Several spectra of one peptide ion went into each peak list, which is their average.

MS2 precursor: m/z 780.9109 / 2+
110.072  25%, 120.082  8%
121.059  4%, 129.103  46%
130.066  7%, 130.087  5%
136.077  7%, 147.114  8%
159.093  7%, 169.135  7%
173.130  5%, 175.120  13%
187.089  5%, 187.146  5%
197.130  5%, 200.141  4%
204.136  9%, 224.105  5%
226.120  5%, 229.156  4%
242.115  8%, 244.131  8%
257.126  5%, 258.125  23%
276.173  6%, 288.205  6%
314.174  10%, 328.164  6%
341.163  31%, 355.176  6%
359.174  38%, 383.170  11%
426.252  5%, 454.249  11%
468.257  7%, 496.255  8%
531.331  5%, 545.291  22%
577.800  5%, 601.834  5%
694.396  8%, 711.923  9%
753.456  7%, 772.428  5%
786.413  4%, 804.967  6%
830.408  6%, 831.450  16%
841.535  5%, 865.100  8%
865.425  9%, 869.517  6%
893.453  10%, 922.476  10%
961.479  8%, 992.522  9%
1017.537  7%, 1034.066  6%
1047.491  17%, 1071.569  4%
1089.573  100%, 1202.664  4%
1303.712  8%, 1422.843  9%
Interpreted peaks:
ion	m/z
y(2)+	226.120
y(5)+	496.255
y(10)+	893.453
y(11)+	992.522
y(12)+	1089.573
y(12)++	545.291
y(13)+	1202.664
y(13)++	601.834
y(14)+	1303.712
b(2)+	258.125
b(3)+	359.174
y(12)-H2O+	1071.569
b(3)-H2O+	341.163
b(4)-H2O+	454.249
internal PV-CO	169.135
internal PV	197.130
internal ATA	244.131
internal QAAG	328.164
immonium W	159.093
Top candidate: AWTIPVGATAPQAAGK with a sodium ion in place of a proton (+21.982 Da) (unlocalised), probability 0.90

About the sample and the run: The biological source of the sample is Escherichia coli. Fragment ions were generated by HCD.